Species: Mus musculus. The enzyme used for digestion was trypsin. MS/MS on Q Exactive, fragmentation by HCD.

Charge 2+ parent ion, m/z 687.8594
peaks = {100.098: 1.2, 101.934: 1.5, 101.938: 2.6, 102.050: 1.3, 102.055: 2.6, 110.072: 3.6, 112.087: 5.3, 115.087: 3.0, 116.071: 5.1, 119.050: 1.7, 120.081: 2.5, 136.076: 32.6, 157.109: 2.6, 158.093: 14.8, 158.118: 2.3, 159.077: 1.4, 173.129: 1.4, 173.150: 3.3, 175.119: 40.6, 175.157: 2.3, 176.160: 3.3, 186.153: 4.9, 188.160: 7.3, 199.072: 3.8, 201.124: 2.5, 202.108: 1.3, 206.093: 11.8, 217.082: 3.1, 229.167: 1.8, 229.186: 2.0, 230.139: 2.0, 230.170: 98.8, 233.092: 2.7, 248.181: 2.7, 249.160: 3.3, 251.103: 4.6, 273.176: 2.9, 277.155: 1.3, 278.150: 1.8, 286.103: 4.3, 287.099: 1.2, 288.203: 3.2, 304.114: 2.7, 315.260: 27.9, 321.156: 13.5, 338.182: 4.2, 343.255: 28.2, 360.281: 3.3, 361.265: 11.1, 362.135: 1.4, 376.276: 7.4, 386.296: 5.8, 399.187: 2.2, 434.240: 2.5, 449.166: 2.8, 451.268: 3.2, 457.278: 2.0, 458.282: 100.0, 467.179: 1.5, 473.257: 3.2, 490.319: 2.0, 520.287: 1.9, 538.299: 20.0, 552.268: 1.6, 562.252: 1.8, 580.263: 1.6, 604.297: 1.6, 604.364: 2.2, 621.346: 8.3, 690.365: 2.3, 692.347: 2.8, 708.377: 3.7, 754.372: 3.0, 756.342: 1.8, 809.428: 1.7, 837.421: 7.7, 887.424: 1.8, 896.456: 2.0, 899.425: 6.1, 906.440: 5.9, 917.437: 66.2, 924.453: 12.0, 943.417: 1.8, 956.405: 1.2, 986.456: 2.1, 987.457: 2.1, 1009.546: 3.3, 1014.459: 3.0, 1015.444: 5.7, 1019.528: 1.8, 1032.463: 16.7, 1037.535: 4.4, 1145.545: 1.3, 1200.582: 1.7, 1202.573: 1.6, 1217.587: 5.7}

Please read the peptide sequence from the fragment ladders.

For the precursor at m/z 687.8594 in charge state 2+, the neutral mass is 1373.704 Da.

y ions in order from the C-terminus, measured from water plus a proton (19.018):
y1 175.119: +156.101 = R
y2 338.182: +163.063 = Y
y3 451.268: +113.086 = L/I
y4 538.299: +87.031 = S
y6 754.372: +216.073 = a gap that could be D + T, or E + S
y7 917.437: +163.065 = Y
y8 1032.463: +115.026 = perhaps D
MH+ - last y ion: 342.25 = L/I with the terminal +229.16

b ladder, read from the N-terminal end, beginning with a proton (1.007):
b1 343.255: +342.248 = L/I with the terminal +229.16
b2 458.282: +115.027 = perhaps D
b3 621.346: +163.064 = Y
b4 708.377: +87.031 = S
b5 837.421: +129.044 = E
b6 924.453: +87.032 = S
b7 1037.535: +113.082 = L/I
From the last b ion up to MH+ less water: 319.17 = a gap that could be R + Y

That gives (+229.16)-L[gap 115.027]YSESLYR; these steps do not settle the rest. L stands for leucine or isoleucine, which have the same mass.

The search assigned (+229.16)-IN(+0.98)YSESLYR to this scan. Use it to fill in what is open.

115.027 = N(+0.98) (calculated 115.027)
The peptide's calculated mass is 1373.703 Da.

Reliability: 0.99
Assigned peaks:
175.119 → y1
338.182 → y2
451.268 → y3
538.299 → y4
754.372 → y6
917.437 → y7
1032.463 → y8
343.255 → b1
458.282 → b2
621.346 → b3
708.377 → b4
837.421 → b5
924.453 → b6
1037.535 → b7
157.109 → y1-18
158.093 → y1-17
321.156 → y2-17
434.240 → y3-17
520.287 → y4-18
899.425 → y7-18
1014.459 → y8-18
1015.444 → y8-17
690.365 → b4-18
906.440 → b6-18
1019.528 → b7-18
315.260 → a1
809.428 → a5
896.456 → a6
1009.546 → a7
173.129 → internal SL-28
199.072 → internal SE-18
201.124 → internal SL
217.082 → internal SE
233.092 → internal YS-18
249.160 → internal LY-28
251.103 → internal YS
277.155 → internal LY
286.103 → internal SES-18
304.114 → internal SES
467.179 → internal YSES
102.055 → imm E
112.087 → imm R-17
136.076 → imm Y
230.170 → intact tag